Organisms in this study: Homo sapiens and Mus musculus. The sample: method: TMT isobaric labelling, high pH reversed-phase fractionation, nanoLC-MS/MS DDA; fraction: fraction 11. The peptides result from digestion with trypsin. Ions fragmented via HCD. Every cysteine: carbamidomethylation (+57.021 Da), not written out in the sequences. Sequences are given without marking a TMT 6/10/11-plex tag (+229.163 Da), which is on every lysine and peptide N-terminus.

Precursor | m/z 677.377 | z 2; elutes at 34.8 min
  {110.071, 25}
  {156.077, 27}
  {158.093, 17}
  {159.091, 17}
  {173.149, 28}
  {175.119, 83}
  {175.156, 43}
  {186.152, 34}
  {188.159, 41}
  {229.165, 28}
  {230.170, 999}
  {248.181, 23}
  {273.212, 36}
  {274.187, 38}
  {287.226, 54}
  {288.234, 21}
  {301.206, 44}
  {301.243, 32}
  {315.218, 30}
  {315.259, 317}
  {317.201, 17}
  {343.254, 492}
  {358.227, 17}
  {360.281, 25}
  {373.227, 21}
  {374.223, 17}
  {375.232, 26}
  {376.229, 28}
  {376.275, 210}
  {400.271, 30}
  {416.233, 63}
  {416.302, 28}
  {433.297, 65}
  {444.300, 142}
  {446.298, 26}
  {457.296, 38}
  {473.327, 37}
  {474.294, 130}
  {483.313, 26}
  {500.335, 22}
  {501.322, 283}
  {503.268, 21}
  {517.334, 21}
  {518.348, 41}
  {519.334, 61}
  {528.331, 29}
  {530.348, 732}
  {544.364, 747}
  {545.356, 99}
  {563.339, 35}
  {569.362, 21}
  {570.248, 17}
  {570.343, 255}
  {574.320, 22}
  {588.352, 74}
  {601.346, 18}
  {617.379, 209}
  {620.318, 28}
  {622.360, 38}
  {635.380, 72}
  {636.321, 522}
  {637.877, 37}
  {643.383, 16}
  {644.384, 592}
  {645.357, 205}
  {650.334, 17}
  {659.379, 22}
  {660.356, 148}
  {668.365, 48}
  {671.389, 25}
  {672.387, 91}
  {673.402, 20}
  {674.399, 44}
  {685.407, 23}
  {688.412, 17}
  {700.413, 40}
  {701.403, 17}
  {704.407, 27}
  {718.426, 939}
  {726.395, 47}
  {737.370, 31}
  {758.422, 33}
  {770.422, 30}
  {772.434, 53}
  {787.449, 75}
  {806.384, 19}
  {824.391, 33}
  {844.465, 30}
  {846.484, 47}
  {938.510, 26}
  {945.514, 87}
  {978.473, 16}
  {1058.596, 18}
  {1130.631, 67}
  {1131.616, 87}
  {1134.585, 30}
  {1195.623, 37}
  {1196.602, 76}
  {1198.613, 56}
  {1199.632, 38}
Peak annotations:
376.28	y(1) +K
433.30	y(2) +G
530.35	y(3) +P
617.38	y(4) +S
704.41	y(5) +S
938.51	y(7) +SF
301.21	b(1) +A
416.23	b(2) +D
503.27	b(3) +S
650.33	b(4) +F
737.37	b(5) +S
824.39	b(6) +S
978.47	b(8) +PG
806.38	b(6)-H2O
273.21	a(1)
668.37	precursor-H2O^2
230.17	cleaved tag
Match: ADSFSSPGK
ID confidence: near certain, 99%
Molecular formula: C54[13C]8H98N12[15N]2O19
Calculated mass: 1352.7342 Da
Intensity explained: 26%
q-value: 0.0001
Protein: MKIAA4127 protein (Bltp3a, Q570Z6)
Residues: 509-517
Species: Mus musculus
Observed mass: 1352.739 Da